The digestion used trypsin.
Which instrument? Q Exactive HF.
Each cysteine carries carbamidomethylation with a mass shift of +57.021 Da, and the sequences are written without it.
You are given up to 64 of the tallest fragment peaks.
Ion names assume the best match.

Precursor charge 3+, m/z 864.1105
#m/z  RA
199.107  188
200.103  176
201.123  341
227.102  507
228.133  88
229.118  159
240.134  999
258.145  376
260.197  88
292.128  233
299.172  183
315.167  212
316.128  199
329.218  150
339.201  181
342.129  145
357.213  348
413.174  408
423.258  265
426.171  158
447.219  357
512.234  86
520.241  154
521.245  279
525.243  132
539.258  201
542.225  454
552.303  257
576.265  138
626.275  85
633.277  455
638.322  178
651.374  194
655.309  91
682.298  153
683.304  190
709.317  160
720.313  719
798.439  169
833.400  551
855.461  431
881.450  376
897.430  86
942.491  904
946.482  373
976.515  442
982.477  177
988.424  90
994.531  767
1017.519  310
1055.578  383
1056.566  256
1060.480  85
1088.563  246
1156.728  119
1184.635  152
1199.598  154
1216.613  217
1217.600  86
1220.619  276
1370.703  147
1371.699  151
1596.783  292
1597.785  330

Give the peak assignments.
y2 +IK at 260.197, y3 +Y at 423.258, y4 +E at 552.303, y5 +V at 651.374, y6 +F at 798.439, y7 +G at 855.461, y8 +S at 942.491, y9 +I at 1055.578, y10 +E at 1184.635, y11 +W at 1370.703, y13 +PE at 1596.783, y22 2+ at 1216.613, b3 +GTV at 258.145, b4 +V at 357.213, b10 at 881.450, b11 +I at 994.531, b13 +PE at 1220.619, b3-H2O at 240.134, b4-H2O at 339.201, b11-H2O at 976.515, a4 at 329.218, PE-CO internal at 199.107, TV internal at 201.123, PE internal at 227.102, VE internal at 229.118, SGF internal at 292.128, EW internal at 316.128, PEWE internal at 542.225, PEWEI internal at 655.309, y11 isotope at 1371.699, y13 isotope at 1597.785

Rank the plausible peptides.
GTVVVGGSHSIPEWEISGFVEYIK
Match probability: 99%

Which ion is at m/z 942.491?
The peak at m/z 942.491 belongs to y8, i.e. the last 8 residues (SGFVEYIK), charge 1+.

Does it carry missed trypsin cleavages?
No missed cleavages.

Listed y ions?
y2, y3, y4, y5, y6, y7, y8, y9, y10, y11, y13 and y22.

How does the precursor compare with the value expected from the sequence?
A theoretical m/z of 864.1111 puts the error at -0.7 ppm.